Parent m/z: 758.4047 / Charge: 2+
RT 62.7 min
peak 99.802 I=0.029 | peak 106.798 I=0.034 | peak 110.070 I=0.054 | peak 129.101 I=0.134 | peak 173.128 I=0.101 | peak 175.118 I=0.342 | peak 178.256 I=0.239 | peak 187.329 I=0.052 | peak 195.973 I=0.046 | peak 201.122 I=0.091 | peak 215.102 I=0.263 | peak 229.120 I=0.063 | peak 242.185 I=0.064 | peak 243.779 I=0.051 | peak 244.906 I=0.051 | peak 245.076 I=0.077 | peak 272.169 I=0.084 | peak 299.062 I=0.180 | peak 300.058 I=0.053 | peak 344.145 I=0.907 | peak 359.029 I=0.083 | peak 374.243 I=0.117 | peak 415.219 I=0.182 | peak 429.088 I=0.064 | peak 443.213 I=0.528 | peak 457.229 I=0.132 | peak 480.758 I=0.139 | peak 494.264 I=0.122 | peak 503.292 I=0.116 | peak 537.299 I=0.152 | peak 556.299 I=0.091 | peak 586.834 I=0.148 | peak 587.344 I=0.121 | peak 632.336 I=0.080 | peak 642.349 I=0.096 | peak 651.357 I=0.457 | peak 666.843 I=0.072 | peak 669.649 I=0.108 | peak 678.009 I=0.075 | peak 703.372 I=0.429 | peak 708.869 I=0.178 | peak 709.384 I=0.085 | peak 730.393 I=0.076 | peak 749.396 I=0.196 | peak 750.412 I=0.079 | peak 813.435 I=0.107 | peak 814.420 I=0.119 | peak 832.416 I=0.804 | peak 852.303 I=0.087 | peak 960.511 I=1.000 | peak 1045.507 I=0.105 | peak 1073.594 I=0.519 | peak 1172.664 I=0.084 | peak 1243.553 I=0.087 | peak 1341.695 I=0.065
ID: VDEVIKEAEEAKR (almost certain, 99%)
Mass error: +0.5 ppm
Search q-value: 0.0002
Peaks accounted for: 175.12 (y1); 201.12 (int EV-28); 215.10 (b2); 229.12 (int EV); 242.19 (int IK); 245.08 (int DE); 344.15 (b3); 415.22 (a4); 443.21 (b4); 457.23 (int DEVI); 480.76 (y8^2+); 503.29 (y4); 537.30 (y9^2+); 556.30 (b5); 586.83 (y10^2+); 632.34 (y5); 642.35 (y11-18^2+); 651.36 (y11^2+); 703.37 (y6); 708.87 (y12^2+); 749.40 (p-18^2+); 813.44 (b7); 832.42 (y7); 960.51 (y8); 1073.59 (y9); 1172.66 (y10); 1341.70 (b12)

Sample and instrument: Experimental condition: organism: Saccharomyces cerevisiae. The digestion used trypsin. Peptides were fragmented with HCD.